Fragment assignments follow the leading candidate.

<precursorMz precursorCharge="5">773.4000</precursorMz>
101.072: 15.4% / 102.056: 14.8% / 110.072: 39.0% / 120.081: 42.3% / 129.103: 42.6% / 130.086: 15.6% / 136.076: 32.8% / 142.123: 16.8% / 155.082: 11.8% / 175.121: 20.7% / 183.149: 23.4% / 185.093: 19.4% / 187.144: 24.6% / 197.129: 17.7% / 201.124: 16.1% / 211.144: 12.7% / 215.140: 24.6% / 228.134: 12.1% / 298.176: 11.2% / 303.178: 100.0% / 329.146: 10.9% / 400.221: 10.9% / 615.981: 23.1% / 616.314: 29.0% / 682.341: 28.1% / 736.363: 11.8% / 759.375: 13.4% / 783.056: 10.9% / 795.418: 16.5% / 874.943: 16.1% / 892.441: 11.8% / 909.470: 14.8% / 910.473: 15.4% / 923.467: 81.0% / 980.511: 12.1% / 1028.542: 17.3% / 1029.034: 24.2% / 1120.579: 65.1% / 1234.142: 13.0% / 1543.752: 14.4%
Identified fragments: Imm-Q = 101.072 | Imm-E = 102.056 | Imm-H = 110.072 | Imm-F = 120.081 | internal PG = 155.082 | y(1) = 175.121 | internal LP-CO = 183.149 | internal SP = 185.093 | a(2) = 187.144 | b(2)-H2O = 197.129 | internal LP = 211.144 | b(2) = 215.140 | internal VQ = 228.134 | b(3)-H2O = 298.176 | y(2) = 303.178 | y(15)^3+ = 615.981 | y(15)^3+ iso1 = 616.314 | y(14)^2+ = 874.943 | y(15)^2+ = 923.467 | y(17)^2+ = 1028.542 | b(22)-H2O^2+ = 1120.579 | y(21)^2+ = 1234.142
Top hit: LTTTSGVQDELHLPLNSPLPGSELTKEPFRWDQR picked at isotope +1
Confidence in the match: about even
Next best: LTTTSGVQ[Deamidated]DELHLPLNSPLPGSELTKEPFRWDQR (less likely)
Measured neutral mass: 3861.964 Da (M+1 peak)

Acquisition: This sample is of Homo sapiens origin. The sample was digested using trypsin. MS2 fragmentation method: HCD.